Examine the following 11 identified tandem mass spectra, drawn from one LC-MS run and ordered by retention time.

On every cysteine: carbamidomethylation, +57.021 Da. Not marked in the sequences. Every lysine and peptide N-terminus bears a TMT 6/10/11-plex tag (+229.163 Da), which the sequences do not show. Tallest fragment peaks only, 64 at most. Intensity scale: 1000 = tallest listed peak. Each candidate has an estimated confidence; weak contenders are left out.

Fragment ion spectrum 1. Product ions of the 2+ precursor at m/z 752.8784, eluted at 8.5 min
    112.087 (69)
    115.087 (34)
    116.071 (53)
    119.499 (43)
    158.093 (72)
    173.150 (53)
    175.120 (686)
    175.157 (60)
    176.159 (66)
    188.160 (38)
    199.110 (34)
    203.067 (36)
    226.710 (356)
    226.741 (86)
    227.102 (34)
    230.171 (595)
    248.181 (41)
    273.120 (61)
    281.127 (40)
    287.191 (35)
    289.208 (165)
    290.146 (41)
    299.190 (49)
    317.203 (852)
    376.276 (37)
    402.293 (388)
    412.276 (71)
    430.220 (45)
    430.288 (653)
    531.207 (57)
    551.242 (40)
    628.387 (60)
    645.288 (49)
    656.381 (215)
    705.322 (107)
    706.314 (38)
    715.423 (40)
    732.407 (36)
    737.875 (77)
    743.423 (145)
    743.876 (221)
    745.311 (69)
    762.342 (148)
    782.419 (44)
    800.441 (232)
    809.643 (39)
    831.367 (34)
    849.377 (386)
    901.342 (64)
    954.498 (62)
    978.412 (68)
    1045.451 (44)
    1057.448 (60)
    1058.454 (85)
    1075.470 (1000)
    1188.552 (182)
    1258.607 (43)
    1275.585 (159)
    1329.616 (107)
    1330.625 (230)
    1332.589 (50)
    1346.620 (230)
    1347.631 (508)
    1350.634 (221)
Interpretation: SLPESGPGSSSDR - very likely, 90%
Monoisotopic mass: 1503.7368 Da
Precursor error: +3.6 ppm
Bonds covered: 9 of 12
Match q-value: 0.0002
Observed mass: 1503.742 Da
Labelled peaks: {"112.087": "immonium R-NH3", "158.093": "y1-NH3", "175.120": "y1", "199.110": "internal PE-CO", "203.067": "internal SD", "227.102": "internal PE", "230.171": "whole tag", "273.120": "y2-NH3", "289.208": "a1", "290.146": "y2", "317.203": "b1", "402.293": "a2", "412.276": "b2-H2O", "430.288": "b2", "531.207": "internal PGSSSD", "551.242": "y5", "628.387": "a4", "656.381": "b4", "705.322": "y7", "706.314": "y7 isotope", "715.423": "a5", "743.423": "b5", "743.876": "parent-H2O++", "745.311": "y8-NH3", "762.342": "y8", "782.419": "b6-H2O", "800.441": "b6", "831.367": "y9-H2O", "849.377": "y9", "954.498": "b8", "978.412": "y10", "1057.448": "y11-H2O", "1058.454": "y11-NH3", "1075.470": "y11", "1188.552": "y12", "1330.625": "b12"}

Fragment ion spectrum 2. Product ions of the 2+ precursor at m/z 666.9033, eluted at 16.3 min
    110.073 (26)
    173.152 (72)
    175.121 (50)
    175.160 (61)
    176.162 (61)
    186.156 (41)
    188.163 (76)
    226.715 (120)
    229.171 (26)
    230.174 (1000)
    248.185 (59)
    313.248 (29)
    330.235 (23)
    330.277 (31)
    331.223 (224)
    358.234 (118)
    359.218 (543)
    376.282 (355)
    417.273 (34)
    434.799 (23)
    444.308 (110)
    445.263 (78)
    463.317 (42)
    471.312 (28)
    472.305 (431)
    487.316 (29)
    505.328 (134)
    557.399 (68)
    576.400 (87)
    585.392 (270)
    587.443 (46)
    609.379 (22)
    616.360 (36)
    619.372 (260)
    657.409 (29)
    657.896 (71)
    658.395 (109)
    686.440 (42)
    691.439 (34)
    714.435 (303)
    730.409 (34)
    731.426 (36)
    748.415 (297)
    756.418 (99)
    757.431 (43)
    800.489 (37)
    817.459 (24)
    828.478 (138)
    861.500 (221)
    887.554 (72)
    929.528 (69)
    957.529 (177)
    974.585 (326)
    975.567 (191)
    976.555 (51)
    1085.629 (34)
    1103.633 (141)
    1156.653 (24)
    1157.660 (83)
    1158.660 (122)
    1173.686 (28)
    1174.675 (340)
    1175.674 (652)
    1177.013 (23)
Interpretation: ELLENEK - near certain, 99%
Monoisotopic mass: 1331.7702 Da
Precursor error: +16.4 ppm
Bonds covered: 6 of 6
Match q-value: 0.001
Observed mass: 1331.792 Da
Labelled peaks: {"230.174": "whole tag", "331.223": "a1", "359.218": "b1", "376.282": "y1", "444.308": "a2", "472.305": "b2", "487.316": "y2-H2O", "505.328": "y2", "557.399": "a3", "585.392": "b3", "619.372": "y3", "657.896": "parent-H2O++", "658.395": "parent-NH3++", "686.440": "a4", "714.435": "b4", "730.409": "y4-H2O", "748.415": "y4", "800.489": "a5", "828.478": "b5", "861.500": "y5", "929.528": "a6", "957.529": "b6", "974.585": "y6"}

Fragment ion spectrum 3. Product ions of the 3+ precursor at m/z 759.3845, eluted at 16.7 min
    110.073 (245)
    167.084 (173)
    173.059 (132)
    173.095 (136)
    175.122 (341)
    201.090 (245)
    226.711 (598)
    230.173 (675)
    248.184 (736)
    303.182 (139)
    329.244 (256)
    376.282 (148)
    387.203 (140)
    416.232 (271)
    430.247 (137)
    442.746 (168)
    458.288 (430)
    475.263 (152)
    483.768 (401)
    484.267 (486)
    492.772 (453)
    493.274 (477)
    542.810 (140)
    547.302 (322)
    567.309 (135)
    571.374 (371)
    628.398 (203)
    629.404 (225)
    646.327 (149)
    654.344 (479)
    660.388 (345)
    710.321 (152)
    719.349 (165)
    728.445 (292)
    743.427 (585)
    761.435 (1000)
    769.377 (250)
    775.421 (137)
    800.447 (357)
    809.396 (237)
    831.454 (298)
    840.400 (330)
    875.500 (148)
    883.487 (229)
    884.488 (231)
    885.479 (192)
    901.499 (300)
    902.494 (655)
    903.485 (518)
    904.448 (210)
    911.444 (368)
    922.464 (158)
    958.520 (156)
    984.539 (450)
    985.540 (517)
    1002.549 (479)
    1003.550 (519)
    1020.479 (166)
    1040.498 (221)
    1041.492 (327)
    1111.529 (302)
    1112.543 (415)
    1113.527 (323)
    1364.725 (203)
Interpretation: VELGDGTTVAEAADSHTM(+15.99)AR - very likely, 90%
Monoisotopic mass: 2275.0953 Da
Precursor error: +16.0 ppm
Bonds covered: 9 of 19
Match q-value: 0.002
Observed mass: 2275.132 Da
Labelled peaks: {"110.073": "immonium H", "175.122": "y1", "230.173": "whole tag", "329.244": "b1", "430.247": "y4-CH4SO", "458.288": "b2", "567.309": "y5-CH4SO", "571.374": "b3", "628.398": "b4", "654.344": "y6-CH4SO", "743.427": "b5", "769.377": "y7-CH4SO", "800.447": "b6", "840.400": "y8-CH4SO", "883.487": "b7-H2O", "884.488": "b7-H2O isotope", "885.479": "b7-H2O 2nd isotope", "901.499": "b7", "911.444": "y9-CH4SO", "984.539": "b8-H2O", "985.540": "b8-H2O isotope", "1002.549": "b8", "1003.550": "b8 isotope", "1040.498": "y10-CH4SO", "1111.529": "y11-CH4SO", "1112.543": "y11-CH4SO isotope"}

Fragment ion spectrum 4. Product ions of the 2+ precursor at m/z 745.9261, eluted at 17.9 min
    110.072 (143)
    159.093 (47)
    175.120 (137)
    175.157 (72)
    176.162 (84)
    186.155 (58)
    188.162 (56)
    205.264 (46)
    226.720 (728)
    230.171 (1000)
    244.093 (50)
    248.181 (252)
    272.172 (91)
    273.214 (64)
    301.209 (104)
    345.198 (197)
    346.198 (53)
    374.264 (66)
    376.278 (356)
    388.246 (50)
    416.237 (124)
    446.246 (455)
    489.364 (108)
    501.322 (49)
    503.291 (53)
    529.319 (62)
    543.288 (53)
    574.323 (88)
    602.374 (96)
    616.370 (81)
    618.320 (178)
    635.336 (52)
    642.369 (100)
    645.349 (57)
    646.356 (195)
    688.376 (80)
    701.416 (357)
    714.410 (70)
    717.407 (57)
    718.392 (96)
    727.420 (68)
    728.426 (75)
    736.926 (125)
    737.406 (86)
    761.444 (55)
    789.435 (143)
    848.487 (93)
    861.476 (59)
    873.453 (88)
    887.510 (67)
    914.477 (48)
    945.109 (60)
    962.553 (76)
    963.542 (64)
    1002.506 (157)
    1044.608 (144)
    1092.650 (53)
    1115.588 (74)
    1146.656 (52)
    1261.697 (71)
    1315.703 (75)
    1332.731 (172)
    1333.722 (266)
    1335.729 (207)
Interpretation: DALTNEELK - very likely, 90%
Monoisotopic mass: 1489.8394 Da
Precursor error: -1.2 ppm
Bonds covered: 7 of 8
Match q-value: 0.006
Observed mass: 1489.838 Da
Labelled peaks: {"230.171": "whole tag", "345.198": "b1", "346.198": "b1 isotope", "376.278": "y1", "388.246": "a2", "416.237": "b2", "489.364": "y2", "501.322": "a3", "529.319": "b3", "736.926": "parent-H2O++", "737.406": "parent-NH3++", "861.476": "y5", "873.453": "b6", "962.553": "y6", "963.542": "y6 isotope", "1002.506": "b7", "1115.588": "b8", "1146.656": "y8"}

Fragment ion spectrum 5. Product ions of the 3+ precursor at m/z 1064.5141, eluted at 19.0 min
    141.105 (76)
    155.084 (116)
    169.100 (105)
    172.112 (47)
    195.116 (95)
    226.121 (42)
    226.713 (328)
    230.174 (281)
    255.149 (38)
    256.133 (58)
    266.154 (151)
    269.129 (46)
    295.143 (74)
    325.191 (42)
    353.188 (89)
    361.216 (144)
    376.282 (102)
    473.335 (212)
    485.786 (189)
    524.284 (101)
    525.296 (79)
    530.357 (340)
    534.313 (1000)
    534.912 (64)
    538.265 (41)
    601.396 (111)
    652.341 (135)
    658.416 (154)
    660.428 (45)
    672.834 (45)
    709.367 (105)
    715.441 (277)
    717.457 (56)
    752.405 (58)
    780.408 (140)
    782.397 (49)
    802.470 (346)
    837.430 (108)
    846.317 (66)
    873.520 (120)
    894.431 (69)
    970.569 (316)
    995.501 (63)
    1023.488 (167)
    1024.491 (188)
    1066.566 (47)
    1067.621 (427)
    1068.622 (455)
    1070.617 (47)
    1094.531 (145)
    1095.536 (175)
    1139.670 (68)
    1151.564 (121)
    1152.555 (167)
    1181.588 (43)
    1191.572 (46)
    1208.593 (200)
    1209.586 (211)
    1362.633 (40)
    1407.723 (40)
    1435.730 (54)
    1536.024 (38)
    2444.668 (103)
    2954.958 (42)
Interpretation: MYQGAGGEAGGPGASGMDDDAPPASGGAGPK - near certain, 99%
Monoisotopic mass: 3190.4701 Da
Precursor error: +15.8 ppm
Bonds covered: 22 of 30
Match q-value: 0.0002
Observed mass: 3190.520 Da
Labelled peaks: {"141.105": "internal AP-CO", "155.084": "internal GP", "169.100": "internal AP", "195.116": "internal PP", "226.121": "internal PGA", "230.174": "whole tag", "256.133": "internal PAS", "266.154": "internal APP", "269.129": "internal GGPG", "353.188": "internal PPAS", "361.216": "b1", "376.282": "y1", "473.335": "y2", "485.786": "y9++", "524.284": "b2", "530.357": "y3", "534.313": "y10++", "601.396": "y4", "652.341": "b3", "658.416": "y5", "709.367": "b4", "715.441": "y6", "752.405": "a5", "780.408": "b5", "802.470": "y7", "837.430": "b6", "873.520": "y8", "894.431": "b7", "970.569": "y9", "995.501": "a8", "1023.488": "b8", "1024.491": "b8 isotope", "1067.621": "y10", "1068.622": "y10 isotope", "1094.531": "b9", "1095.536": "b9 isotope", "1151.564": "b10", "1152.555": "b10 isotope", "1208.593": "b11", "1209.586": "b11 isotope", "1362.633": "b13"}

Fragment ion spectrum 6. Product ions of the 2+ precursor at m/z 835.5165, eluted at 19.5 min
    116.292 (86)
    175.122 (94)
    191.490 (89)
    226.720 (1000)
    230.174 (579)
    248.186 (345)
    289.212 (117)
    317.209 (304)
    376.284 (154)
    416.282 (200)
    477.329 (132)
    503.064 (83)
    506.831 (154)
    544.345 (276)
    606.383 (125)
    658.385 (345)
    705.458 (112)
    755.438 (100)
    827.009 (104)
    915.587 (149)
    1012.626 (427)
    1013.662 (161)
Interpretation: SVQNPPLVETK - near certain, 99%
Monoisotopic mass: 1668.9816 Da
Precursor error: +22.0 ppm
Bonds covered: 9 of 10
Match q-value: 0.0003
Observed mass: 1669.018 Da
Labelled peaks: {"230.174": "whole tag", "289.212": "a1", "317.209": "b1", "376.284": "y1", "416.282": "b2", "477.329": "y2", "506.831": "y7++", "544.345": "b3", "606.383": "y3", "658.385": "b4", "705.458": "y4", "755.438": "b5", "827.009": "parent-NH3++", "915.587": "y6", "1012.626": "y7"}

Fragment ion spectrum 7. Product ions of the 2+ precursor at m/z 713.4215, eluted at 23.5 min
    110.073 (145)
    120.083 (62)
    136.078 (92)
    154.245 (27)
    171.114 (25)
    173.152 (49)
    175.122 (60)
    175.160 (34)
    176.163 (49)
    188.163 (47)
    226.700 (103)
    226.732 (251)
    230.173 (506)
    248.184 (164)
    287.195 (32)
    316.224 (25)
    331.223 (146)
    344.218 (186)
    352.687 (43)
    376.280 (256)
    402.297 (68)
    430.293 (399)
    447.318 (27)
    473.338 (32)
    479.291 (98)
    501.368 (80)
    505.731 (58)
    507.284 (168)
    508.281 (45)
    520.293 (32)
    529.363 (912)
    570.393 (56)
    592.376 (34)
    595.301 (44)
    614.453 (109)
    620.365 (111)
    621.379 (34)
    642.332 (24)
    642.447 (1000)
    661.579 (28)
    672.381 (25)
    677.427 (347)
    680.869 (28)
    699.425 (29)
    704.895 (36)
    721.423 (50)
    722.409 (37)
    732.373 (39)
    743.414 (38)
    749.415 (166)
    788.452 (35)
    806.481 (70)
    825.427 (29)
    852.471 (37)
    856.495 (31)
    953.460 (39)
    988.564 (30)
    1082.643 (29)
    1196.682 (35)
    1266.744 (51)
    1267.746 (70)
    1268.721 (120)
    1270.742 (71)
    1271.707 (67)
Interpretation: NYIEPGFK - near certain, 99%
Monoisotopic mass: 1424.8069 Da
Precursor error: +15.1 ppm
Bonds covered: 5 of 7
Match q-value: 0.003
Observed mass: 1424.828 Da
Labelled peaks: {"120.083": "immonium F", "136.078": "immonium Y", "230.173": "whole tag", "316.224": "a1", "344.218": "b1", "376.280": "y1", "479.291": "a2", "507.284": "b2", "508.281": "b2 isotope", "592.376": "a3", "620.365": "b3", "621.379": "b3 isotope", "677.427": "y4", "721.423": "a4", "749.415": "b4", "788.452": "y5-H2O", "806.481": "y5"}

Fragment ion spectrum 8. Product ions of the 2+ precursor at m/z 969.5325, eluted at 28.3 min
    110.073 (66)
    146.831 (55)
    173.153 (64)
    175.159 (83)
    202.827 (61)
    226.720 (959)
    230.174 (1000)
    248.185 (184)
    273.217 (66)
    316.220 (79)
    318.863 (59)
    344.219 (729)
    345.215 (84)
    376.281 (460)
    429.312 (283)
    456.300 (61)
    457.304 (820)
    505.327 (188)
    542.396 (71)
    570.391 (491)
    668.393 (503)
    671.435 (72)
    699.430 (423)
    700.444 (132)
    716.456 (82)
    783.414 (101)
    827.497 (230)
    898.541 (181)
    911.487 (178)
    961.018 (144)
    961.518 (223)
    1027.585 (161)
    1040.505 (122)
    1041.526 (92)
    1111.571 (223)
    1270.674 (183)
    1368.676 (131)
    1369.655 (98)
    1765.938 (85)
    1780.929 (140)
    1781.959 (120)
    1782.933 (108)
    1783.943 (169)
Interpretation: NLIEQAEQDYEK - near certain, 99%
Monoisotopic mass: 1937.0148 Da
Precursor error: +18.4 ppm
Bonds covered: 11 of 11
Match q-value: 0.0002
Observed mass: 1937.050 Da
Labelled peaks: {"230.174": "whole tag", "316.220": "a1", "344.219": "b1", "376.281": "y1", "429.312": "a2", "457.304": "b2", "505.327": "y2", "542.396": "a3", "570.391": "b3", "668.393": "y3", "671.435": "a4", "699.430": "b4", "700.444": "b4 isotope", "783.414": "y4", "827.497": "b5", "898.541": "b6", "911.487": "y5", "961.018": "parent-NH3++", "961.518": "parent-NH3++ isotope", "1027.585": "b7", "1040.505": "y6", "1041.526": "y6 isotope", "1111.571": "y7", "1270.674": "b9", "1368.676": "y9"}

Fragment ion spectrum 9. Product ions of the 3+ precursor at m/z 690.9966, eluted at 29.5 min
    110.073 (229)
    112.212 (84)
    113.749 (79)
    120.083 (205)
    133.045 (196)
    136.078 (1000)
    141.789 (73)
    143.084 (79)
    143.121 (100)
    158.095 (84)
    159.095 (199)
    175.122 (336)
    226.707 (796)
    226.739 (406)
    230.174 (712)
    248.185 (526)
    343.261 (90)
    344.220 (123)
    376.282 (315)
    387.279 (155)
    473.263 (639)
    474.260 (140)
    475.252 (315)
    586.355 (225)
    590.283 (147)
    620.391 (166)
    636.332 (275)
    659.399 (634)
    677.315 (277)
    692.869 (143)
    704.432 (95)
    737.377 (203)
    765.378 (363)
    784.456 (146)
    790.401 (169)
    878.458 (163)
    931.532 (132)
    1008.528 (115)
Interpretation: NEYELENCLSDWNR - near certain, 99%
Monoisotopic mass: 2069.9316 Da
Precursor error: +17.6 ppm
Bonds covered: 10 of 13
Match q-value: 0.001
Observed mass: 2069.968 Da
Labelled peaks: {"133.045": "immonium C(cam)", "136.078": "immonium Y", "158.095": "y1-NH3", "159.095": "immonium W", "175.122": "y1", "230.174": "whole tag", "344.220": "b1", "473.263": "b2", "474.260": "b2 isotope", "475.252": "y3", "590.283": "y4", "636.332": "b3", "677.315": "y5", "737.377": "a4", "765.378": "b4", "790.401": "y6", "878.458": "b5"}

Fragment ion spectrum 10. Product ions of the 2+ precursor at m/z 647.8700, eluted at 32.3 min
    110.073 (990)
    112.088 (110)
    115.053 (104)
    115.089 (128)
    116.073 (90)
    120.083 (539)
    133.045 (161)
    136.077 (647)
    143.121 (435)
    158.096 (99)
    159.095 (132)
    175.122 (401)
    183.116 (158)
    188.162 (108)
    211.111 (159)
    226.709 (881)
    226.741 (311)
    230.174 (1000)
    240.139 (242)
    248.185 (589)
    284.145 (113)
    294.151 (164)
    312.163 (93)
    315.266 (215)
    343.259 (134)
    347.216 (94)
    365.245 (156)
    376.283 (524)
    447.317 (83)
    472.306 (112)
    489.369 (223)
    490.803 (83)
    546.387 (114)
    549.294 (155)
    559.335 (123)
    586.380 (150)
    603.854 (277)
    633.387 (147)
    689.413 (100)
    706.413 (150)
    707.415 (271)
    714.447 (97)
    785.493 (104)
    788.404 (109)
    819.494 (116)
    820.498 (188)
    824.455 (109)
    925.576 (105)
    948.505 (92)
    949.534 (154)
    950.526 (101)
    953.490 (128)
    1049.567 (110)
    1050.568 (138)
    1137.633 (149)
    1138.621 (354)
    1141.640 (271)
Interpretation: LESFLETAR - near certain, 99%
Monoisotopic mass: 1293.7132 Da
Precursor error: +9.5 ppm
Bonds covered: 8 of 8
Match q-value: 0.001
Observed mass: 1293.725 Da
Labelled peaks: {"112.088": "immonium R-NH3", "120.083": "immonium F", "158.096": "y1-NH3", "175.122": "y1", "230.174": "whole tag", "315.266": "a1", "343.259": "b1", "347.216": "y3", "472.306": "b2", "559.335": "b3", "706.413": "b4", "819.494": "b5", "1049.567": "b7", "1050.568": "b7 isotope"}

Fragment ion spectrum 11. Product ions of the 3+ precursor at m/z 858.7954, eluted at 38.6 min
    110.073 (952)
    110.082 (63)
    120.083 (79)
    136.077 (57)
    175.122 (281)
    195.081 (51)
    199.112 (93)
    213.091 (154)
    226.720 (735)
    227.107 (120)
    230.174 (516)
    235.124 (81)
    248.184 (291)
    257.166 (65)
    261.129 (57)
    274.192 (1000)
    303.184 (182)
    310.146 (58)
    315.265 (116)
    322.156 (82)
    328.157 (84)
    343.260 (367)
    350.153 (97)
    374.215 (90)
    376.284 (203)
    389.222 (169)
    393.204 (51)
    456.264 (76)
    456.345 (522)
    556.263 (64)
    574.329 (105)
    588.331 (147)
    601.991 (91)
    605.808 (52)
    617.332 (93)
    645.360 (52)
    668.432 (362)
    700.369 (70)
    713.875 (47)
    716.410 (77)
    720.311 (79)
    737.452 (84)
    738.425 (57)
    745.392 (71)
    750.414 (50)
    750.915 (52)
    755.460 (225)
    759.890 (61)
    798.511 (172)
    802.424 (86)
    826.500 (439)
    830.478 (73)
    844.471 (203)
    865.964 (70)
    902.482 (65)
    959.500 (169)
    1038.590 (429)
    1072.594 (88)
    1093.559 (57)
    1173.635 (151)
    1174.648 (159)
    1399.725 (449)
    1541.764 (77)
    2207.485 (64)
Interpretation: LLPDSAPDHPETLDQVLDDVR - near certain, 99%
Monoisotopic mass: 2573.3176 Da
Precursor error: +18.2 ppm
Bonds covered: 16 of 20
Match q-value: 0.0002
Observed mass: 2573.364 Da
Labelled peaks: {"110.073": "immonium H", "175.122": "y1", "199.112": "internal PE-CO", "213.091": "internal PD", "227.107": "internal PE", "230.174": "whole tag", "235.124": "internal HP", "257.166": "y2-NH3", "274.192": "y2", "310.146": "internal PET-H2O", "315.265": "a1", "328.157": "internal PET", "343.260": "b1", "350.153": "internal PDH", "389.222": "y3", "456.345": "b2", "588.331": "b9++", "617.332": "y5", "668.432": "b4", "700.369": "y12++", "716.410": "y6", "737.452": "b5-H2O", "755.460": "b5", "759.890": "y13-H2O++", "798.511": "a6", "826.500": "b6", "844.471": "y7", "865.964": "b14++", "959.500": "y8", "1038.590": "b8", "1072.594": "y9", "1093.559": "b18++", "1173.635": "y10", "1174.648": "y10 isotope", "1399.725": "y12"}

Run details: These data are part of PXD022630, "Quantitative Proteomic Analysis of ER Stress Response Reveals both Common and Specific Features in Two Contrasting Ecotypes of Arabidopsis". Organism of origin: Arabidopsis thaliana. Conditions of this sample: material: whole seedlings. Digestion enzyme: trypsin. Mass spectrometer Q Exactive, fragmentation HCD.